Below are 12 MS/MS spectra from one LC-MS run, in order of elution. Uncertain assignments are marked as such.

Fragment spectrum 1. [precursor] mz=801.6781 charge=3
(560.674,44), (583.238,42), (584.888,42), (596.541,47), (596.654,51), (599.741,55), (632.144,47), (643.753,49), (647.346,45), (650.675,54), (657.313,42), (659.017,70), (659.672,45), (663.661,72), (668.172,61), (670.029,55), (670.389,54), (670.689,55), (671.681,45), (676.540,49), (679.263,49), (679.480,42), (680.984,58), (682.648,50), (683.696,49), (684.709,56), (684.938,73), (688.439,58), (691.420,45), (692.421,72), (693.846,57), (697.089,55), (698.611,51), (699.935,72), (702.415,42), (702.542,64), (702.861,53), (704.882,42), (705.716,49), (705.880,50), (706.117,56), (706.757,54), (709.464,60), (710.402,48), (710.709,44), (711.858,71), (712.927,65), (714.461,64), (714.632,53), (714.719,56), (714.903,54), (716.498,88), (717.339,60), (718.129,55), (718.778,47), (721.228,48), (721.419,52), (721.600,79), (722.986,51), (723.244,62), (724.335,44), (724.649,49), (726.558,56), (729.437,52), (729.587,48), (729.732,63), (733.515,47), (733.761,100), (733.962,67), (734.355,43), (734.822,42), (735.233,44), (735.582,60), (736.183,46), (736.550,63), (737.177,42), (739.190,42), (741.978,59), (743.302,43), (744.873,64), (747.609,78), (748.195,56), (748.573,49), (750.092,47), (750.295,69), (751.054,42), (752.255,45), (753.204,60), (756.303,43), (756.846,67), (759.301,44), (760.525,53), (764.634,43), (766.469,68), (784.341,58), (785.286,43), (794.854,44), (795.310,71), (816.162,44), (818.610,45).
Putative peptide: no reliable match
Precursor neutral mass: 2402.012 Da

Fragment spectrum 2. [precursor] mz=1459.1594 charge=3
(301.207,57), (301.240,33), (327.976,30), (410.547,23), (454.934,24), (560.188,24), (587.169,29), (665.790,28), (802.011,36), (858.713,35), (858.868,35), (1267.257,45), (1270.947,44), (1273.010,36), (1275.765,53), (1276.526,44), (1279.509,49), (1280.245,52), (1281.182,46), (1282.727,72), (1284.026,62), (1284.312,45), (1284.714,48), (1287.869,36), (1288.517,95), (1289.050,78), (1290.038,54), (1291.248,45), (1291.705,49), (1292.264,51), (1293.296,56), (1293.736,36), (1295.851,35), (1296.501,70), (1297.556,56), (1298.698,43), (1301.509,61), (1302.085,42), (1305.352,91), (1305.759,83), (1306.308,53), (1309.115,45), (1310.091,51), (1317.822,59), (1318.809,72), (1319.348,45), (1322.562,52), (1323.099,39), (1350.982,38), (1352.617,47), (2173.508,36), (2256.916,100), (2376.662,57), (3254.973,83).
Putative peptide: unknown
Precursor neutral mass: 4374.456 Da

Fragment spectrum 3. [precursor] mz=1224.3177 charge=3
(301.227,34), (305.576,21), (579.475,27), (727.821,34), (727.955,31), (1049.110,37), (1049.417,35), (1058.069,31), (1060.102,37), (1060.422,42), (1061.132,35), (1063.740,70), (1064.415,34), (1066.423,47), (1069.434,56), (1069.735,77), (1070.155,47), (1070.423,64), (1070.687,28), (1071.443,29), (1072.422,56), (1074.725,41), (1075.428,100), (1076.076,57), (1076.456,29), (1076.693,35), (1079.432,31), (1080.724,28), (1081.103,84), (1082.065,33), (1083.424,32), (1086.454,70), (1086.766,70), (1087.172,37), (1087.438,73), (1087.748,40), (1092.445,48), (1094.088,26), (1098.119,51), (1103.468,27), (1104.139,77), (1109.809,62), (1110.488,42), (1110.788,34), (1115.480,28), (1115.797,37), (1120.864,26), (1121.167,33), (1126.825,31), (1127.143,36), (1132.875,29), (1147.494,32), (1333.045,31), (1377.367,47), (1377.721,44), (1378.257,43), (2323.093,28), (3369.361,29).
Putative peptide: unknown
Precursor neutral mass: 3669.931 Da

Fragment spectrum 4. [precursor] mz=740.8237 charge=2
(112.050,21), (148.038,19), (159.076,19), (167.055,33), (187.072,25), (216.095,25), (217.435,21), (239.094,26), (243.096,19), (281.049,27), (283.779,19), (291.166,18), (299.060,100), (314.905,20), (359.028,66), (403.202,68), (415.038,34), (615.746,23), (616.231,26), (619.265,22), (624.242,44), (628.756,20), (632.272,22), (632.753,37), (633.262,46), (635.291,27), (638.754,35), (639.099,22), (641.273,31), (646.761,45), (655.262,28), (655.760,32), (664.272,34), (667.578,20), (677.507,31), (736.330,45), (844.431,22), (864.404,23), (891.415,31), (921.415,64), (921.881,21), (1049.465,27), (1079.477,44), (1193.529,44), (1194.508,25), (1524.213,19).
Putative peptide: none found
Precursor neutral mass: 1479.633 Da

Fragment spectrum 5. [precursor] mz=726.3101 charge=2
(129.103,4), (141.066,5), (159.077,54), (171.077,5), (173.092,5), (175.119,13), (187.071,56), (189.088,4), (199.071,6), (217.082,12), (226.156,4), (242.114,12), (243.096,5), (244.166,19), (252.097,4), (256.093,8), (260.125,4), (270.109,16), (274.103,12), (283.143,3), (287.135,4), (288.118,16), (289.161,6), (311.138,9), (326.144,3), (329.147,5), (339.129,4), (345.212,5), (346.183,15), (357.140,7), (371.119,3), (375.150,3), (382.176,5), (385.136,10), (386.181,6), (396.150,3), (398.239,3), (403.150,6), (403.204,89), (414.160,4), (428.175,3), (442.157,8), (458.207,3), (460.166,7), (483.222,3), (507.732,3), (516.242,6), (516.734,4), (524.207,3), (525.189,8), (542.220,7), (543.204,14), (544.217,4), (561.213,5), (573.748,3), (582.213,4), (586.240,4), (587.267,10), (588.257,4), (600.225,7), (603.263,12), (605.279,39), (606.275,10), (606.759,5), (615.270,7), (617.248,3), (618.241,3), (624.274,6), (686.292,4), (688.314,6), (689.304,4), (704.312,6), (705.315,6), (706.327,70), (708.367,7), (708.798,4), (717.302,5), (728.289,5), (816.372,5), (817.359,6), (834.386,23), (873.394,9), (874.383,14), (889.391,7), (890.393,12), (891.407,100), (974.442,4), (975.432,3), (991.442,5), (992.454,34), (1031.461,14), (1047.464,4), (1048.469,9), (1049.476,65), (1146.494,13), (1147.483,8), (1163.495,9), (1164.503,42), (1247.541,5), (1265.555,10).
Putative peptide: unknown
Precursor neutral mass: 1450.606 Da

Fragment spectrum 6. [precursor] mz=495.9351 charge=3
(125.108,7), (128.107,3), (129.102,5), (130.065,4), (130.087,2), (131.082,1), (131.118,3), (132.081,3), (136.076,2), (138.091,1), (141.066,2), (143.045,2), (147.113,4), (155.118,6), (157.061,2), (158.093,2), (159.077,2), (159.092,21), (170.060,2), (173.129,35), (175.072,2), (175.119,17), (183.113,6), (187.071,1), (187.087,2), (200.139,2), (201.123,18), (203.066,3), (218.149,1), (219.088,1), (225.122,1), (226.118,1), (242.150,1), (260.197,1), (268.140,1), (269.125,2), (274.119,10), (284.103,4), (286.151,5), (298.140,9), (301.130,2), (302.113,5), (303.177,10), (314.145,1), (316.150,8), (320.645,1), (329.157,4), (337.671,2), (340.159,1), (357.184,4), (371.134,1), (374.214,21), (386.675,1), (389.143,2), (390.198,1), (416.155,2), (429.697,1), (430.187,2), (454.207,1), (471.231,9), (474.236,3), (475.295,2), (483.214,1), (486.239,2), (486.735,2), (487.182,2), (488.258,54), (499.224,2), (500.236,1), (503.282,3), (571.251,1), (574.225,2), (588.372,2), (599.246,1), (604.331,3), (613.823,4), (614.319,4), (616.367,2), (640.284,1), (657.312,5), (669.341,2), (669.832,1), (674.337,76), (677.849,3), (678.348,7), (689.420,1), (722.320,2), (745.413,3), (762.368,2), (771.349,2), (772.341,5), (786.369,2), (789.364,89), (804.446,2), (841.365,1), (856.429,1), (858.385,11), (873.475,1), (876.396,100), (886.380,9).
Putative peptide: IQQDKQEIENLK, 0.90
Formula: C63H108N18O23
Error: -0.0 ppm
Intensity explained: 6%
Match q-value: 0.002
Precursor neutral mass: 1484.783 Da
Marked peaks: y1-H2O 129.102; y1-NH3 130.087; y1 147.113; b2-NH3 225.122; b2 242.150; y2 260.197; y4 503.282; y10-H2O++ 613.823; y10-NH3++ 614.319; y5 616.367; y11-H2O++ 677.849; y11-NH3++ 678.348; y6 745.413; y7 873.475
Probably mixed in: LSDWNAQR/2 at m/z 495.24, with y1 175.119; b2 201.123; y2 303.177; b3 316.150; y3 374.214; y4 488.258; y5 674.337; y6 789.364; y7 876.396

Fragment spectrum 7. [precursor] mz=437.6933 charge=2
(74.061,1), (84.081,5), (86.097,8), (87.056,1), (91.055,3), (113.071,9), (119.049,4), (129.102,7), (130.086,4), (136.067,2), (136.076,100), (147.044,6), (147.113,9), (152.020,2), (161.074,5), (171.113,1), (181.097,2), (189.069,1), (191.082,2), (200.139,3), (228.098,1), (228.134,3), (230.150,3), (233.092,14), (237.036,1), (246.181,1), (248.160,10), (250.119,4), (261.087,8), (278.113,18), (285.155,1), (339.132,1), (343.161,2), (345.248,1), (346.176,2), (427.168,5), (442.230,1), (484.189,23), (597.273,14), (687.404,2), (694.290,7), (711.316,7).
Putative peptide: unassigned
Precursor neutral mass: 873.372 Da

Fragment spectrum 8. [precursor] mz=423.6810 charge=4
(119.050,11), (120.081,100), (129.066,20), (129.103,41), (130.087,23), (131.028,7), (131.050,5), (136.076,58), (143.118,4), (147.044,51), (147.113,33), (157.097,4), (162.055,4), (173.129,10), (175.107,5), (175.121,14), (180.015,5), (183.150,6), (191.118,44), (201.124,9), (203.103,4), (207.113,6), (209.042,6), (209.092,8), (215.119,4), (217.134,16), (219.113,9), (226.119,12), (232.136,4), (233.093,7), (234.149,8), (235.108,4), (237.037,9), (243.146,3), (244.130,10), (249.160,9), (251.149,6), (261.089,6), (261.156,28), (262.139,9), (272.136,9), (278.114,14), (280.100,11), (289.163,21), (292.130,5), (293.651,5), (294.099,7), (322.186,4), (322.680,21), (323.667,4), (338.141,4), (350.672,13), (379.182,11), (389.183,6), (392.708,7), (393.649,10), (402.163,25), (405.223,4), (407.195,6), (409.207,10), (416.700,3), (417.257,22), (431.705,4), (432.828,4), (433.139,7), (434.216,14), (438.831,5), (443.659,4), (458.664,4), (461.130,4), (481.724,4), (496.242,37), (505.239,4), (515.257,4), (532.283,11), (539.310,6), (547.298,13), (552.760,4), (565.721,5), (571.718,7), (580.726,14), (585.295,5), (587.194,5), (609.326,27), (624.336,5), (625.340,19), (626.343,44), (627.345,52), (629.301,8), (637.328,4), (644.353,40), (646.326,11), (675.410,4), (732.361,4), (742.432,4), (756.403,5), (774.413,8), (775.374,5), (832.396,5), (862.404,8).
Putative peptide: unidentified
Precursor neutral mass: 1690.695 Da

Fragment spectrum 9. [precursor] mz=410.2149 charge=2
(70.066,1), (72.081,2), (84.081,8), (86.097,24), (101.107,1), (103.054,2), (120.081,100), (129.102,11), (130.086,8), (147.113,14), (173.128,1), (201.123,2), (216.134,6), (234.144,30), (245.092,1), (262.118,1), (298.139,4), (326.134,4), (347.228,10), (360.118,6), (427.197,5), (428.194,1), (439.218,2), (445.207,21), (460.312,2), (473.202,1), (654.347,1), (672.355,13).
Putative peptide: no confident match
Precursor neutral mass: 818.415 Da

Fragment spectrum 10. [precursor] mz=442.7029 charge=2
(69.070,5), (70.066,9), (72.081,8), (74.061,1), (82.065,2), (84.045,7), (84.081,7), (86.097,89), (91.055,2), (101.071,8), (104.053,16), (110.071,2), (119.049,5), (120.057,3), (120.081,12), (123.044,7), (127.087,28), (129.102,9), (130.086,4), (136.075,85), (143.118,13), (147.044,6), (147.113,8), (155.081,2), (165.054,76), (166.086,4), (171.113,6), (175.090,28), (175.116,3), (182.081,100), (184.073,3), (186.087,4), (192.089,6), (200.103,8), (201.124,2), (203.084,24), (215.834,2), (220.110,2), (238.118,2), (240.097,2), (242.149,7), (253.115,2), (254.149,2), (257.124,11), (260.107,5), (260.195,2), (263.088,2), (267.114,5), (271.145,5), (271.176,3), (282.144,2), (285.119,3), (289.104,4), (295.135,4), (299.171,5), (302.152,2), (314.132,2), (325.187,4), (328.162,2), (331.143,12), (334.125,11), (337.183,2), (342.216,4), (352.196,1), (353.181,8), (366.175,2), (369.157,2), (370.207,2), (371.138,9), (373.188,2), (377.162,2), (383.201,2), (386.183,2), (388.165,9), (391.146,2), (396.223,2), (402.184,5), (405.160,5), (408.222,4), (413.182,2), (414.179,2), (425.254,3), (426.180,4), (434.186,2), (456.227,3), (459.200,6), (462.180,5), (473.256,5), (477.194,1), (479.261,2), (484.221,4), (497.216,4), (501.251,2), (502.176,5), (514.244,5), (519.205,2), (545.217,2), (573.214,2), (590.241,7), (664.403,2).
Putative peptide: AMMAQGIY, 0.50
Precursor neutral mass: 883.391 Da
Marked peaks: Q-NH3 immonium 84.045; L/I immonium 86.097; Q immonium 101.071; M immonium 104.053; Y immonium 136.075; int(GI-CO) 143.118; int(GI) 171.113; a2 175.090; y1 182.081; int(QG) 186.087; int(AQ) 200.103; b2 203.084; int(AQG) 257.124; int(MM) 263.088; int(QGI) 299.171; int(MAQ) 331.143; b3 334.125; int(AQGI) 370.207; int(MAQG) 388.165; b4 405.160; precursor-NH3++ 434.186; int(MMAQ) 462.180; b6-NH3 573.214; b6 590.241

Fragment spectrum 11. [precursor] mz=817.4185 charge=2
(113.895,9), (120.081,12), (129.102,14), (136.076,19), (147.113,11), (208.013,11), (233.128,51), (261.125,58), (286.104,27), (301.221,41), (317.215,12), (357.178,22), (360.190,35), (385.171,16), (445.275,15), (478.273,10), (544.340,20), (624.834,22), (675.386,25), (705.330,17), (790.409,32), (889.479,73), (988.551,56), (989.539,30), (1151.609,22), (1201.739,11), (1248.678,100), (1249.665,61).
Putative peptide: unknown
Precursor neutral mass: 1632.822 Da

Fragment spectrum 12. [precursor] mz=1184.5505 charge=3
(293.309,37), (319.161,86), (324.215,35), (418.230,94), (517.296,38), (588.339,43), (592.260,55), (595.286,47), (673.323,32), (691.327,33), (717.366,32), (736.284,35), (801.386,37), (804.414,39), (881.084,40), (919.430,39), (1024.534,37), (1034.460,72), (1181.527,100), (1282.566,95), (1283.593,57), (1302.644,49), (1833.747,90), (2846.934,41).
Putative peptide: no reliable match
Precursor neutral mass: 3550.630 Da

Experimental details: The sample comes from Segatella baroniae B14. Experimental condition: strain: B14; material: cells; medium: M2-B. The peptides result from digestion with trypsin. The measurements used Q Exactive HF as the mass spectrometer and HCD for fragmentation.